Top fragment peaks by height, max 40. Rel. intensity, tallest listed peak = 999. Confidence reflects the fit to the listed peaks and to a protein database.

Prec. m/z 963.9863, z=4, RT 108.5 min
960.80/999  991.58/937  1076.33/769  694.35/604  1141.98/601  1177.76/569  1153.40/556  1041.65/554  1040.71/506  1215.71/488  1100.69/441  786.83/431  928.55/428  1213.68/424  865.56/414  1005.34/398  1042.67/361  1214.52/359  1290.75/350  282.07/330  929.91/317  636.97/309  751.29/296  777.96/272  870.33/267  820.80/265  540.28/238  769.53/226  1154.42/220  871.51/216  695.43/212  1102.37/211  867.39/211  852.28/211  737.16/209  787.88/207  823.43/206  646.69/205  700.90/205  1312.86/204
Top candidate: GMTAGTHGTTFGGNPLAMAVGNAVLDVVLGDGFLAHVER (0.90)
Mods: none
Elemental formula: C168H266N48O52S2
Monoisotopic mass: 3851.9087 Da
Precursor mass error: +1.9 ppm
Explained intensity: 42%
Neutral mass: 3851.916 Da
Peak identities:
540.28 → y4
928.55 → y8
1100.69 → y10
1213.68 → y11
1312.86 → y12
820.80 → y15(2+)
870.33 → y16(2+)
1040.71 → y20(2+)
1076.33 → y21(2+)
1141.98 → y22(2+)
1290.75 → b14
751.29 → b16(2+)
786.83 → b17(2+)
852.28 → b18(2+)
694.35 → y20(3+) or b15(2+)
1214.52 → y11+i

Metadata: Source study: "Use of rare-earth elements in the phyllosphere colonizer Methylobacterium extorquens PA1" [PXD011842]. The sample comes from Methylorubrum extorquens PA1. The protease used was trypsin. Acquisition: HCD on Orbitrap Fusion. Low-resolution MS/MS; allow 0.5 m/z on fragment masses.